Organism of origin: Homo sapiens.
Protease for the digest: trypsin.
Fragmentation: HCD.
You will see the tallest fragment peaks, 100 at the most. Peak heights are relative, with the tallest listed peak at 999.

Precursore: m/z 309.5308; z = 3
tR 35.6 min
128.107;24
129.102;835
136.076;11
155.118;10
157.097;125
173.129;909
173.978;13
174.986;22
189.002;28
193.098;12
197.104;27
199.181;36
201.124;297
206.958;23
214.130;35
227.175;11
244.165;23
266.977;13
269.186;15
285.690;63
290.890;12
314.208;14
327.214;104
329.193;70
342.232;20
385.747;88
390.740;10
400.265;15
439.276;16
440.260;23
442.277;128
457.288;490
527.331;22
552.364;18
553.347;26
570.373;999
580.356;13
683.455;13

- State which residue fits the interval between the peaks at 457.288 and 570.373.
  The interval measures 113.085 and matches leucine or isoleucine (L/I), residue mass 113.084.

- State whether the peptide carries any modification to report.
  No, none to report.

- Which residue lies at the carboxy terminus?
  Lysine (K)

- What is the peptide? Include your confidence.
  GVSLLGRPK, probability 99%

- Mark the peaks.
  244.165 = y2, 400.265 = y3, 457.288 = y4, 570.373 = y5, 285.690 = y5 2+, 683.455 = y6, 342.232 = y6 2+, 385.747 = y7 2+, 157.097 = b2, 390.740 = b8 2+, 439.276 = y4-H2O, 440.260 = y4-NH3, 553.347 = y5-NH3, 129.102 = a2, 173.129 = int(SL-CO), 199.181 = int(LL-CO), 201.124 = int(SL), 214.130 = int(GR), 227.175 = int(LL), 314.208 = int(SLL), 327.214 = int(LGR)